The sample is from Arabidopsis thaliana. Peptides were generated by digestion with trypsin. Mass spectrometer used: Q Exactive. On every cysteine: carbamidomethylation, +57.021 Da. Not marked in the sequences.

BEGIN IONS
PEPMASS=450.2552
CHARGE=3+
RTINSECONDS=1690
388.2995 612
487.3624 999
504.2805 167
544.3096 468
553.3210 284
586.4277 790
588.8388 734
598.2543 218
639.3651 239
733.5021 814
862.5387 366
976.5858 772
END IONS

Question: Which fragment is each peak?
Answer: y3 +LKK = 388.30, y4 +V = 487.36, y5 +V = 586.43, y6 +F = 733.50, y7 +E = 862.54, y8 +N = 976.59, y9++ +E = 553.32, y10++ +A = 588.84, y11++ +T = 639.37, y9-H2O++ = 544.31, b6-H2O = 598.25

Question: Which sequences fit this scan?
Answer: {"ATAENEFVVLKK": "95%"}